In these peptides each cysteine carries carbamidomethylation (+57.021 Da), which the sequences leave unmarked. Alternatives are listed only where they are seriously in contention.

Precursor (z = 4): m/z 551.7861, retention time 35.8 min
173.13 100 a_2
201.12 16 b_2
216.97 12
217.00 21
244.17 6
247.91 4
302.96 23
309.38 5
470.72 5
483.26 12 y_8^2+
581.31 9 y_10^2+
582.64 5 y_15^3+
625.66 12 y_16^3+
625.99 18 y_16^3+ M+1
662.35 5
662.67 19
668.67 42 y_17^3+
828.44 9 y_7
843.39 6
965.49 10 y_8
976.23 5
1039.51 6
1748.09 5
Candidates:
- SLEEERTPTPVHYRPHGAK (confidence 90%)
Mods: none
Theoretical neutral mass: 2203.1134 Da
Precursor error: +0.9 ppm
Bonds covered: 6 of 18
From protein: Large ribosomal subunit protein bL28m (MRPL28, Q13084)
Location: 31-49
Neutral mass: 2203.115 Da
Order not shown by the fragments: S1-L2, E5-T9, P10-V11, Y13-K19

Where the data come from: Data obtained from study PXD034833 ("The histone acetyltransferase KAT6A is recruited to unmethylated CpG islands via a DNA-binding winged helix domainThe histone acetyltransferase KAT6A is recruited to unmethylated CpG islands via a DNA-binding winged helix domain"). Species: Homo sapiens. The sample: strain: HEK293; material: cells; extract: FLAG immunoprecipitation. Peptides were generated by digestion with trypsin. Note that the data were acquired on Q Exactive HF with HCD fragmentation.